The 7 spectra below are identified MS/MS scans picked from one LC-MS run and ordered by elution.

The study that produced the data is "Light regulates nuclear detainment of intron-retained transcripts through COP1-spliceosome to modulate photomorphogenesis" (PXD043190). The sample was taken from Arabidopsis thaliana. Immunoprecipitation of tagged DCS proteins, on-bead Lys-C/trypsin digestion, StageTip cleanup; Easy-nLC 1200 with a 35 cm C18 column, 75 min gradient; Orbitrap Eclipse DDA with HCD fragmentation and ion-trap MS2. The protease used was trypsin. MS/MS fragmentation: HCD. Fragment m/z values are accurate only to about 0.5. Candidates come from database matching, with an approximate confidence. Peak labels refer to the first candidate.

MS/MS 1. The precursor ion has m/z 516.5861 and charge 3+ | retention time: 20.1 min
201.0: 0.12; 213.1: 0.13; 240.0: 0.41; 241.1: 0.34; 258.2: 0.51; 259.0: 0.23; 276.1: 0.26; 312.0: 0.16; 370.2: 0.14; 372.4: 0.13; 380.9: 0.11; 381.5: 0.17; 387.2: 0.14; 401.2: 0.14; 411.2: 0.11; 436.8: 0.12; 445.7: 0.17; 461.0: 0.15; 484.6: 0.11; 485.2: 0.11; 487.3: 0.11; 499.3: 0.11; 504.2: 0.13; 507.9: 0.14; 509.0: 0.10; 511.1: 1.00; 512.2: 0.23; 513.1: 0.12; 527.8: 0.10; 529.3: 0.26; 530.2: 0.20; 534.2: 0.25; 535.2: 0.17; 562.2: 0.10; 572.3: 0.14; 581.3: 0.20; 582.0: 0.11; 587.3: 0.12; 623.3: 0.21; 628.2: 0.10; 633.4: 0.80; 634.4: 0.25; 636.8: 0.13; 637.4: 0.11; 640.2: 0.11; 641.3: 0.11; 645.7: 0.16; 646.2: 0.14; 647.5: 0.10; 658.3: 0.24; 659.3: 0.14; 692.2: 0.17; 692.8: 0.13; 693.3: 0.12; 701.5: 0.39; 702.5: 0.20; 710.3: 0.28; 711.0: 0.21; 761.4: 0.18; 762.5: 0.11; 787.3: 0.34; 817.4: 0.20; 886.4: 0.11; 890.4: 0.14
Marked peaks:
m/z 276.1: y2 +EK
m/z 534.2: y4 +EE
m/z 633.4: y5 +V
m/z 761.4: y6 +K
m/z 381.5: y6^2
m/z 890.4: y7 +E
m/z 445.7: y7^2
m/z 581.3: y10^2 +AAE
m/z 710.3: y12^2 +EE
m/z 258.2: b2 +KE
m/z 387.2: b3 +E
m/z 529.3: b5 +AA
m/z 658.3: b6 +E
m/z 787.3: b7 +E
m/z 507.9: b9^2 +KV
m/z 701.5: b12^2 +EEE
m/z 370.2: b3-17
m/z 572.3: b10^2 or y10-18^2
m/z 636.8: b11^2 or y11-18^2
m/z 634.4: y5 iso1
m/z 762.5: y6 iso1
Proposed peptide: KEEAAEEKVEEEK, probability 99%
Precursor error: +0.1 ppm

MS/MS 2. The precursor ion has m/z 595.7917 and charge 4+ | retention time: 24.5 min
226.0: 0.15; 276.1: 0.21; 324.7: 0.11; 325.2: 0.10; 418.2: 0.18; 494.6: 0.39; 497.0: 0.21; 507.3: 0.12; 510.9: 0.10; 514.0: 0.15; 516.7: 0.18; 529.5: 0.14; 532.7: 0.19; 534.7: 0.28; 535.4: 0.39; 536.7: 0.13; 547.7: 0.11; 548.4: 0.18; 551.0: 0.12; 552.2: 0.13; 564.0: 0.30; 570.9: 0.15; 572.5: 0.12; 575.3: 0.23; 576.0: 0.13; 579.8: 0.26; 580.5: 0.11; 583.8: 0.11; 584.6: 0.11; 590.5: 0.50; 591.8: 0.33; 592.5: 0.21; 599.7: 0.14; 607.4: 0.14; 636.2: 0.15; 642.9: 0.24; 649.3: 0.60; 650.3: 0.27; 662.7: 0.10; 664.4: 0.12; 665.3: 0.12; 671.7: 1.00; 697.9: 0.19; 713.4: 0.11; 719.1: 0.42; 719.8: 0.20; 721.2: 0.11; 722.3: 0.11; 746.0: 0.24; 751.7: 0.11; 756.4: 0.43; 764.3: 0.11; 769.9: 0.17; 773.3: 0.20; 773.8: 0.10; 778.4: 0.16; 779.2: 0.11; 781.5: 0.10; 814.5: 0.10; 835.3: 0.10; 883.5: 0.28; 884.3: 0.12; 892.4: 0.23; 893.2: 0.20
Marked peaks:
m/z 552.2: y5
m/z 649.3: y6 +P
m/z 883.5: y8 +PH
m/z 671.7: y13^2
m/z 773.3: y15^2 +GM[Oxidation]
m/z 719.1: y24^3
m/z 226.0: b2 +KP
m/z 607.4: b7
m/z 664.4: b8 +G
m/z 778.4: b10 +GG
m/z 835.3: b11 +G
m/z 892.4: b12 +G
m/z 592.5: b15^2 +M[Oxidation]GS
m/z 650.3: y6 iso1
m/z 884.3: y8 iso1
Proposed peptide: KPPGGGLGGGGGM[Oxidation]GSEGKPHPGSNFK, probability 99%
Precursor error: -0.5 ppm

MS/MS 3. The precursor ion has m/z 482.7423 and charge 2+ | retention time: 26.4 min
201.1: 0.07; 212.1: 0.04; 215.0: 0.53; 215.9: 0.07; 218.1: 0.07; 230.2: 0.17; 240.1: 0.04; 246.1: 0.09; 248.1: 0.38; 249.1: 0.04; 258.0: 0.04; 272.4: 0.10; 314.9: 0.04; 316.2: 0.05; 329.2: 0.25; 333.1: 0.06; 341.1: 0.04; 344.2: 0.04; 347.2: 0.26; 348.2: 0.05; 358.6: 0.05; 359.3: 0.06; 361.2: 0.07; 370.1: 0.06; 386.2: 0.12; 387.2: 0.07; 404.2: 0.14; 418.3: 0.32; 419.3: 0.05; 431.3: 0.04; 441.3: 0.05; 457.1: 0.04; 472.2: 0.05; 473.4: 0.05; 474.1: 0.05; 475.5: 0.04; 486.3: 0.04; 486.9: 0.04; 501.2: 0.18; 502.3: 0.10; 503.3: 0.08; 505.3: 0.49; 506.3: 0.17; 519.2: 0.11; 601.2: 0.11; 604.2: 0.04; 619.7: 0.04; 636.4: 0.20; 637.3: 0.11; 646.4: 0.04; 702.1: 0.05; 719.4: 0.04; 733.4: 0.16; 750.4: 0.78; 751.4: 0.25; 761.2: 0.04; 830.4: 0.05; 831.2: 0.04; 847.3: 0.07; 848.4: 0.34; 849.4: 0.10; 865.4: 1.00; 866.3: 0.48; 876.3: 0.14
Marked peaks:
m/z 248.1: y2 +TK
m/z 347.2: y3 +V
m/z 418.3: y4 +A
m/z 505.3: y5 +S
m/z 636.4: y6 +M
m/z 750.4: y7 +N
m/z 865.4: y8 +D
m/z 215.0: b2 +VD
m/z 329.2: b3 +N
m/z 230.2: y2-18
m/z 733.4: y7-17
m/z 847.3: y8-18
m/z 848.4: y8-17
m/z 601.2: b6-17
m/z 519.2: a5
m/z 419.3: y4 iso1
m/z 506.3: y5 iso1
m/z 637.3: y6 iso1
m/z 751.4: y7 iso1
m/z 849.4: y8-17 iso1
m/z 866.3: y8 iso1
Proposed peptide: VDNMSAVTK, probability 99%
Precursor error: +0.5 ppm

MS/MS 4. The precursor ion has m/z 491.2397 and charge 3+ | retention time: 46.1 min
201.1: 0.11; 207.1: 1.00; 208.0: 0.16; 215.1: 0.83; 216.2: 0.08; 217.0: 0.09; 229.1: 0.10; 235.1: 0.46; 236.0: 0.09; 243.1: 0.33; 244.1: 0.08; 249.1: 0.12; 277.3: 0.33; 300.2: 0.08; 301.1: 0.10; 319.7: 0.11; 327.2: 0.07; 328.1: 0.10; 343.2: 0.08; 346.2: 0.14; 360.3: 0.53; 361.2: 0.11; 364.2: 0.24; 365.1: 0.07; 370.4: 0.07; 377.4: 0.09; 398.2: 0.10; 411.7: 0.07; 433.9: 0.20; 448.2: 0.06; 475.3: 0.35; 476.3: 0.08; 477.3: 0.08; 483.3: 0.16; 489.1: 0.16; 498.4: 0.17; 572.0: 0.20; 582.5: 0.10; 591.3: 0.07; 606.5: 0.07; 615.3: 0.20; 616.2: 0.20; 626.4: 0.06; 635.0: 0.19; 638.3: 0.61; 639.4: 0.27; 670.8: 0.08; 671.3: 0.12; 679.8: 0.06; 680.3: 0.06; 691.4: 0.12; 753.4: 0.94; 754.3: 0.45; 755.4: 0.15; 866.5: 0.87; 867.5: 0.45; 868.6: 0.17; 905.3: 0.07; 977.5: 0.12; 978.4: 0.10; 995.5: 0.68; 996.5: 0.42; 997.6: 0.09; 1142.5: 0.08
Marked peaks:
m/z 360.3: y3 +GKR
m/z 475.3: y4 +D
m/z 638.3: y5 +Y
m/z 319.7: y5^2
m/z 753.4: y6 +D
m/z 377.4: y6^2
m/z 866.5: y7 +L
m/z 433.9: y7^2
m/z 995.5: y8 +E
m/z 498.4: y8^2
m/z 1142.5: y9 +F
m/z 572.0: y9^2
m/z 615.3: y10^2 +S
m/z 679.8: y11^2 +E
m/z 243.1: b2 +IE
m/z 343.2: y3-17
m/z 977.5: y8-18
m/z 670.8: y11-18^2
m/z 215.1: a2
m/z 361.2: y3 iso1
m/z 476.3: y4 iso1
m/z 639.4: y5 iso1
m/z 754.3: y6 iso1
m/z 867.5: y7 iso1
m/z 978.4: y8-18 iso1
m/z 996.5: y8 iso1
Proposed peptide: IESFELDYDGKR, probability 99%
Precursor error: -1.2 ppm

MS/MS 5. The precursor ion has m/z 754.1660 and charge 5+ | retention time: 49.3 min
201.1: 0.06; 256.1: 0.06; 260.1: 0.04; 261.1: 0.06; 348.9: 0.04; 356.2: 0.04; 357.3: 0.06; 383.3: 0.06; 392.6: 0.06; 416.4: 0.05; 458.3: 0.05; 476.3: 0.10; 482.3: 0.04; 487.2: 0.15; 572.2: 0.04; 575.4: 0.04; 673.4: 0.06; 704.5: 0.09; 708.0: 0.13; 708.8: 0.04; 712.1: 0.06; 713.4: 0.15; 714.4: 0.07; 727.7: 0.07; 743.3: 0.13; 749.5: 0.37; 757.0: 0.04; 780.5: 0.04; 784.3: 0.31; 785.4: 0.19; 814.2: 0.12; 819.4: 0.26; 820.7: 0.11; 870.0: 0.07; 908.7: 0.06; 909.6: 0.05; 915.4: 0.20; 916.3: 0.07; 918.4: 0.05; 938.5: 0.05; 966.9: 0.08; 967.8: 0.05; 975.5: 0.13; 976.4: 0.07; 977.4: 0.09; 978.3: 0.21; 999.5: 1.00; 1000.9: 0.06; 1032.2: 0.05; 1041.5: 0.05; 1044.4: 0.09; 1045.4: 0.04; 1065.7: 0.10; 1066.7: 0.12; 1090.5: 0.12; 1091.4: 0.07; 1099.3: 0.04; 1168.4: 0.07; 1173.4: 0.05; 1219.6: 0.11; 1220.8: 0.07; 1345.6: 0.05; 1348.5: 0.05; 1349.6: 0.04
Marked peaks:
m/z 416.4: y4
m/z 784.3: y8
m/z 977.4: y18^2
m/z 1065.7: y29^3
m/z 1044.4: b11
m/z 1090.5: y20-18^2
m/z 256.1: b3-18
m/z 708.0: y13^2 or b14-18^2
m/z 814.2: b23^3 or y15^2
m/z 785.4: y8 iso1
m/z 1045.4: b11 iso1
Proposed peptide: SSVAEVTVPSSPYKHEDPTEPDSREEESPALGAIR, probability 90%
Precursor error: -0.9 ppm

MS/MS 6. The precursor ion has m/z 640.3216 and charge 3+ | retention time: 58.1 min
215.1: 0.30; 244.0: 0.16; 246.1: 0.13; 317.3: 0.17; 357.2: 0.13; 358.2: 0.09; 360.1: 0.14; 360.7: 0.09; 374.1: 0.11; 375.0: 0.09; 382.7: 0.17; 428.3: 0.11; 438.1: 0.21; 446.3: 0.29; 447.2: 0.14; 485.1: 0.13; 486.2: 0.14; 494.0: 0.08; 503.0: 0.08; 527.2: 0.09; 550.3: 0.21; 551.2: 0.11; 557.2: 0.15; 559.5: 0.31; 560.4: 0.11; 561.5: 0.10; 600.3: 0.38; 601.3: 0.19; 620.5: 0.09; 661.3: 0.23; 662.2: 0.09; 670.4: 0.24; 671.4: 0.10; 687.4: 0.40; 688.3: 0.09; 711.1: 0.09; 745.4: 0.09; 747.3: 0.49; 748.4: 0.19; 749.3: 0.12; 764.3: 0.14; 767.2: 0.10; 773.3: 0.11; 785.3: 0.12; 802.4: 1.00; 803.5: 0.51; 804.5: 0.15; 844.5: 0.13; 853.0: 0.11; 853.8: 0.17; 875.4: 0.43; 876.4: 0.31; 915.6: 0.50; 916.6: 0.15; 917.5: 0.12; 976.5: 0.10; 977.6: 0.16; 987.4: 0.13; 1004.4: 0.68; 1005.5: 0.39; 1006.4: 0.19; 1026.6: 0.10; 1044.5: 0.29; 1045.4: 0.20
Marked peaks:
m/z 246.1: y2 +VK
m/z 317.3: y3 +A
m/z 446.3: y4 +E
m/z 687.4: y6 +QI
m/z 802.4: y7 +D
m/z 915.6: y8 +L
m/z 853.0: y15^2
m/z 215.1: b2 +DV
m/z 428.3: b4 +GR
m/z 600.3: b6 +GD
m/z 747.3: b7 +F
m/z 875.4: b8 +Q
m/z 1004.4: b9 +E
m/z 503.0: b9^2
m/z 670.4: y6-17
m/z 550.3: b10-18^2 or y14^3
m/z 559.5: b10^2 or y5
m/z 601.3: b6 iso1
m/z 671.4: y6-17 iso1
m/z 688.3: y6 iso1
m/z 748.4: b7 iso1
m/z 803.5: y7 iso1
m/z 916.6: y8 iso1
m/z 1005.5: b9 iso1
Proposed peptide: DVGRGDFQELDQIEAVK, probability 99%
Precursor error: -0.1 ppm

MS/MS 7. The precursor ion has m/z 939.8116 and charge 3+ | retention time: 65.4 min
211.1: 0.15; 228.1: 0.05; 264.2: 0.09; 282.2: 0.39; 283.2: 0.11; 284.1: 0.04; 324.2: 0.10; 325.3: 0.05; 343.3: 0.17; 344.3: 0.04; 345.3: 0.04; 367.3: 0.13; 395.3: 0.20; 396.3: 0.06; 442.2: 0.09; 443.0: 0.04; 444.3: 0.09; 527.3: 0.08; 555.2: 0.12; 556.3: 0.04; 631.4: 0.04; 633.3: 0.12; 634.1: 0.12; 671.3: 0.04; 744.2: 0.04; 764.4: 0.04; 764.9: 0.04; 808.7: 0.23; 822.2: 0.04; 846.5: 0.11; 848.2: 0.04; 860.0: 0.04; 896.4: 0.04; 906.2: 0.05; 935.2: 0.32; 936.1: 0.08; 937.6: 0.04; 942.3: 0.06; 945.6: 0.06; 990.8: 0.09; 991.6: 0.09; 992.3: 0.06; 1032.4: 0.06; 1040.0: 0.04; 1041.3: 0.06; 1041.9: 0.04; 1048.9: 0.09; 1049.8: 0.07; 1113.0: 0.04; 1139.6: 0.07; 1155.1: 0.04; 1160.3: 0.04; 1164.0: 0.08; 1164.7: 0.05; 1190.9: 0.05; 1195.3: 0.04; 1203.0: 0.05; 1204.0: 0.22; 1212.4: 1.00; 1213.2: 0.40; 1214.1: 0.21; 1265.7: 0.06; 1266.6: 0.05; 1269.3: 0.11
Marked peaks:
m/z 343.3: y3 +PVK
m/z 444.3: y4 +T
m/z 671.3: y7 +GAV
m/z 1265.7: y11
m/z 633.3: y11^2
m/z 764.4: y13^2 +FD
m/z 822.2: y14^2 +D
m/z 935.2: y16^2 +PE
m/z 1048.9: y18^2 +NL
m/z 1113.0: y19^2 +E
m/z 1164.0: y20^2 +T
m/z 1212.4: y21^2 +P
m/z 846.5: y22^3 +L
m/z 282.2: b3 +API
m/z 395.3: b4 +L
m/z 264.2: b3-18
m/z 367.3: a4
m/z 808.7: y21^3 or y8
m/z 396.3: b4 iso1
m/z 1266.6: y11 iso1
Proposed peptide: APILPTENLPEDFDWRDHGAVTPVK, probability 99%
Precursor error: -0.1 ppm